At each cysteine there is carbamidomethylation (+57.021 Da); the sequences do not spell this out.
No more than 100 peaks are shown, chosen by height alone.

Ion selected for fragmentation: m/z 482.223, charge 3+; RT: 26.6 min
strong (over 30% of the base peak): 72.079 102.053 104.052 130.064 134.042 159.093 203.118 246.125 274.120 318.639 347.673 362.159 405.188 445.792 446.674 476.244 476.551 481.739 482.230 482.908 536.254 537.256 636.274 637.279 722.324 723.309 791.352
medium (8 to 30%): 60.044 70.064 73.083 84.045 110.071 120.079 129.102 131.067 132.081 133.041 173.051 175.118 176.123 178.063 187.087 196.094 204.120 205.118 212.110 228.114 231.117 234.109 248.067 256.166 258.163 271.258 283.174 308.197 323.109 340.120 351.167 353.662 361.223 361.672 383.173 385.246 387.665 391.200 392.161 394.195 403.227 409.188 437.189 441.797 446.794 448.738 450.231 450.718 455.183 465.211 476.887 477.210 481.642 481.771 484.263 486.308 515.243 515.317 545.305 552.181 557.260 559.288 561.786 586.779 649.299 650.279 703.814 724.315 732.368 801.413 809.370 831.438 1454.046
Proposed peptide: GHNGAVWSCDVSR [fairly high, 90%]
Modifications: only the fixed ones
Chemical formula: C59H89N21O20S
Calculated mass: 1443.6313 Da
Explained intensity: 37%
Cleavages seen: 7 of 12
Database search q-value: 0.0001
Source protein: Eukaryotic translation initiation factor 3 subunit I (L484_004610, W9SJS4)
Location: 153-165
Measured neutral mass: 1443.647 Da
Annotation: 60.044 imm S, 72.079 imm V, 110.071 imm H, 159.093 imm W, 175.118 y1, 318.639 y5²⁺, 361.223 y3, 361.672 b7²⁺, 362.159 y6²⁺, 405.188 b8²⁺, 437.189 b5, 476.244 y4, 476.551 p-NH3³⁺, 476.887 p-NH3³⁺ 13C, 536.254 b6, 537.256 b6 13C, 636.274 y5, 637.279 y5 13C, 722.324 b7, 723.309 y6, 724.315 y6 13C, 791.352 b8-H2O, 809.370 b8

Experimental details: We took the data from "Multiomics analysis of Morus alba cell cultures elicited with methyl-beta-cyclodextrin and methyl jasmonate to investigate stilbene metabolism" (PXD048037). The sample originates from Morus alba. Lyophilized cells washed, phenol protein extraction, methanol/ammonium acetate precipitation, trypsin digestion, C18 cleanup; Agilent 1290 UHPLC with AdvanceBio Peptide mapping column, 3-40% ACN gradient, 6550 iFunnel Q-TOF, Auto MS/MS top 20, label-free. Sample conditions: material: suspension culture cells; extract: total protein, phenol extraction, tryptic digest. Enzyme used for proteolysis: trypsin. Precursors were fragmented using CID; instrument: 6550 iFunnel Q-TOF LC/MS.